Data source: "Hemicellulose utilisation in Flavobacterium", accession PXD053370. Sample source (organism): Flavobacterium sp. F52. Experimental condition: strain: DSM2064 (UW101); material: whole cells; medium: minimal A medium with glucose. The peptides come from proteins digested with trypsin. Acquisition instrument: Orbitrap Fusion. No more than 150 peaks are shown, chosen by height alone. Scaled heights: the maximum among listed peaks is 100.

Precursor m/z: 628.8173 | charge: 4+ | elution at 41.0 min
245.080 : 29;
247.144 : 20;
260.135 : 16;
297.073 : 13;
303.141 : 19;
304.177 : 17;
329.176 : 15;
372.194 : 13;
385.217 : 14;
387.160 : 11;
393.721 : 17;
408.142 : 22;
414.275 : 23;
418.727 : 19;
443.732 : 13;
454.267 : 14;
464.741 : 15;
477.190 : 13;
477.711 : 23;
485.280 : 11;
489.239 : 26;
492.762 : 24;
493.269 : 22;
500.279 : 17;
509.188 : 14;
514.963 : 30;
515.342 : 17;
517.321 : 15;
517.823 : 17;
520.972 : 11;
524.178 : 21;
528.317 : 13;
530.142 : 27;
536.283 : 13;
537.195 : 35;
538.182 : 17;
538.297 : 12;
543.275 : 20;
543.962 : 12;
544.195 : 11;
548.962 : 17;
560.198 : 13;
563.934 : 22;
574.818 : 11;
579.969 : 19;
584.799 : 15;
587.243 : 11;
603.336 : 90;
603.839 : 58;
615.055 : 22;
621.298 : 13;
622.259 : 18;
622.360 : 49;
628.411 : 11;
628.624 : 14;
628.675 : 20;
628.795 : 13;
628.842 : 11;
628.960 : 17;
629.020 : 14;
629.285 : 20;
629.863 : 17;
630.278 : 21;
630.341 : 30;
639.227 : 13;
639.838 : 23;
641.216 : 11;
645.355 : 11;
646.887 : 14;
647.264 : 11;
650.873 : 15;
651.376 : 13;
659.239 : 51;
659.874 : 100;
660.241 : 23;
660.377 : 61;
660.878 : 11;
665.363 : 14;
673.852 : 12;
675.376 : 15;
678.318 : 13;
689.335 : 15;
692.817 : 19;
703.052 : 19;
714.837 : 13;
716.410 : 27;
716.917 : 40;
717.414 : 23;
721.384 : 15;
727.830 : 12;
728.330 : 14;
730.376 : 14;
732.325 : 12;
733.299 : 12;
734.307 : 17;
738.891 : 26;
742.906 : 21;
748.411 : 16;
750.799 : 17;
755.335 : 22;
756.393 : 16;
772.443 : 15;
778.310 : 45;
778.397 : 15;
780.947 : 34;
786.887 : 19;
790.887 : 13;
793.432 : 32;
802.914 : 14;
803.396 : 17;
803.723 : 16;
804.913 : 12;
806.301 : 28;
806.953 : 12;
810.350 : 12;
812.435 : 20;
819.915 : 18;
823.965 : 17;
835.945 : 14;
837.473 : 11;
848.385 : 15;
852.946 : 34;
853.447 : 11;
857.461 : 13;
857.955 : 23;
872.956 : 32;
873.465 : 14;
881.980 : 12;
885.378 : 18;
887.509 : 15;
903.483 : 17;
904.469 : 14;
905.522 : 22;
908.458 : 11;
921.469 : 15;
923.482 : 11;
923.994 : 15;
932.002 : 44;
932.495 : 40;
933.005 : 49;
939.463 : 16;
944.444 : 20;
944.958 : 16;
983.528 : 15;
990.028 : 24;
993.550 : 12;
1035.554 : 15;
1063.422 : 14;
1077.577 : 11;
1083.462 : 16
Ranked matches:
1) YEDEITDSQIIGDKIFFLTHK [very likely, 90%]
Modified residues: none
Chemical formula: C115H174N26O37
Theoretical neutral mass: 2511.2533 Da
Intensity explained: 23%
Bonds covered: 10 of 20
Precursor neutral mass: 2511.240 Da
Peak identities: 385.217 y3 +THK | 905.522 y7 | 517.321 y8^2 +K | 574.818 y9^2 +D | 603.336 y10^2 +G | 659.874 y11^2 +I | 716.410 y12^2 +I | 823.965 y14^2 +SQ | 932.002 y16^2 +TD | 408.142 b3 +YED | 887.509 y7-H2O | 650.873 y11-H2O^2 | 872.956 y15-NH3^2 | 923.482 y16-NH3^2 | 733.299 b6-H2O | 1063.422 b9-H2O | 517.823 y8^2 13C | 603.839 y10^2 13C | 651.376 y11-H2O^2 13C | 660.377 y11^2 13C | 660.878 y11^2 13C2 | 716.917 y12^2 13C | 717.414 y12^2 13C2 | 873.465 y15-NH3^2 13C